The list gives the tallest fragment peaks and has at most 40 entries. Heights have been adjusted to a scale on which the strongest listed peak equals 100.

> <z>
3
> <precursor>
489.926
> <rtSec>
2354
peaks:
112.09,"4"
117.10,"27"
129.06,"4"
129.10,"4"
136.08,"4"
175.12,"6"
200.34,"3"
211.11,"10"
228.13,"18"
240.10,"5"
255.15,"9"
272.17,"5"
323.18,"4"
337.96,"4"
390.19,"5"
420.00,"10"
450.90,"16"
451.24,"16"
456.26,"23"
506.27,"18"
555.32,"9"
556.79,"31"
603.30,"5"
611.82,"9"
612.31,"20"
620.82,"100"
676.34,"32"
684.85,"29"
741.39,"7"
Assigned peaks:
  112.09 imm(R-NH3)
  175.12 y1+
  211.11 b2-NH3+
  228.13 b2+
  255.15 y2-NH3+
  272.17 y2+
  456.26 y4+
  506.27 y10++
  555.32 y5+
  556.79 y11++
  611.82 y12-H2O++
  612.31 y12-NH3++
  620.82 y12++
  676.34 y13-NH3++
  684.85 y13++
  741.39 y7+
Likeliest peptide: VQQTGGRGQ[Deamidated]VPSPR
Conf.: 95%
PTMs: deamidation on Q9; Elemental formula: C60H102N22O21; Calculated mass: 1466.7590 Da; Intensity explained: 75%; Cleavages seen: 9 of 13; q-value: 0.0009; Source protein: Prohibitin-2 (PHB2, P50085); Position in protein: 22-35; Neutral mass: 1466.756 Da; Residues the ladder does not order: G5-R7, G8-Q9, P11-S12

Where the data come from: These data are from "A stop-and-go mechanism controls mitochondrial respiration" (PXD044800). Source species: Saccharomyces cerevisiae. The sample: material: mitochondria. For digestion, trypsin was used. The spectra were recorded on Orbitrap Exploris 480.